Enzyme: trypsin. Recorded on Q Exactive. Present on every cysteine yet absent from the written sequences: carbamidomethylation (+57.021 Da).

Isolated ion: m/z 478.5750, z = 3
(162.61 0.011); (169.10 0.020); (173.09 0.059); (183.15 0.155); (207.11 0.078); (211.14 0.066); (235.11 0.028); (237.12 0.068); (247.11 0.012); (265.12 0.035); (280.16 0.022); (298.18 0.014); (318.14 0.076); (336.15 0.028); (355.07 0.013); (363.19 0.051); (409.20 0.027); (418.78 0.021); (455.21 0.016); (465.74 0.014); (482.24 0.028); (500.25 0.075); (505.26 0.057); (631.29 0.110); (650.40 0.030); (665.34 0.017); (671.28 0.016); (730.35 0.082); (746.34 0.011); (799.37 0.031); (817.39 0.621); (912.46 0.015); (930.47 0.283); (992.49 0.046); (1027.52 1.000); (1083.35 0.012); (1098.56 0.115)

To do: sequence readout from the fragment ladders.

Taking the precursor at m/z 478.5750 with its charge of 3+, we get a neutral mass of 1432.703 Da.

Starting from water plus a proton (19.018), the y series reads from the C-terminus:
y ion 363.19: +344.17 = an unread stretch
y ion 500.25: +137.06 = H
y ion 631.29: +131.04 = M
y ion 730.35: +99.06 = V
y ion 817.39: +87.04 = S
y ion 930.47: +113.08 = L/I
y ion 1027.52: +97.05 = P
y ion 1098.56: +71.04 = A
Step from the last y ion to MH+: 335.15 = an unread stretch

Beginning at a proton (1.007), read the b ions from the N-terminus:
b2 173.09: +172.08 = a gap consistent with A + T
b3 336.15: +163.06 = Y

Result: <172.08>YAPLSVMH<344.17>, incomplete where a mass is shown. L stands for leucine or isoleucine, which have the same mass.

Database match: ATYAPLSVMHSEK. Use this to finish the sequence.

AT weighs 172.085, for the gap of 172.08.
SEK weighs 344.170, for the gap of 344.17.
Total: 1432.702 Da calculated, 1432.703 Da from the precursor.

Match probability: 99%
Peak annotations: {"y9": 1027.52, "y7": 817.39, "y8": 930.47, "internal PL-28": 183.15, "y10": 1098.56, "y5": 631.29, "y6": 730.35, "internal YA-28": 207.11, "b3-18": 318.14, "y4": 500.25, "internal TY-28": 237.12, "internal PL": 211.14, "b2": 173.09, "y9-18(2+)": 505.26, "y3": 363.19, "internal TY": 265.12, "y7-18": 799.37, "internal YA": 235.11, "y4-18": 482.24, "b3": 336.15, "y7(2+)": 409.20, "internal PLS-18": 280.16, "internal AP": 169.10, "internal PLSVMH": 665.34, "internal SVMH": 455.21, "y8-18": 912.46, "internal PLS": 298.18, "y8(2+)": 465.74, "internal TY-18": 247.11}